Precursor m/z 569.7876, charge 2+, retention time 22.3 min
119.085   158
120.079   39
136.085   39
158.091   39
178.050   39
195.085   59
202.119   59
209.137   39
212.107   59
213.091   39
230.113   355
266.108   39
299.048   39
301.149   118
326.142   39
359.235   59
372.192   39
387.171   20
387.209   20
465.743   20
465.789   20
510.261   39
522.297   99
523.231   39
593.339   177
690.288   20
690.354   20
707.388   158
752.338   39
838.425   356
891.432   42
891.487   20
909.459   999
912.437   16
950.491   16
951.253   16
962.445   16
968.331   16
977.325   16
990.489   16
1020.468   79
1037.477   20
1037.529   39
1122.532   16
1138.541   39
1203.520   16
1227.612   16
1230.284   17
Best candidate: TQAMNAYIAR
Conf.: 99%
PTMs: none
Elemental formula: C48H79N15O15S
Calculated mass: 1137.5601 Da
Precursor mass error: +0.5 ppm
Cleavages seen: 7 of 9
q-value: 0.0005
Protein match: Uncharacterized protein LOC101505070 (LOC101505070, A0A1S2XHW2)
Marked peaks:
359.24: y3
522.30: y4
593.34: y5
707.39: y6
838.43: y7
909.46: y8
1037.53: y9
230.11: b2
301.15: b3
158.09: y1-17
690.35: y6-17
212.11: b2-18
213.09: b2-17
202.12: a2

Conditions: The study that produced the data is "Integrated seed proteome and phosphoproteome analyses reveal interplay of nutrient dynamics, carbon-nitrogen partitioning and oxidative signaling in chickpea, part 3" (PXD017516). The sample derives from Cicer arietinum. Digestion enzyme: trypsin. Measurements were performed with TripleTOF 6600 as the instrument.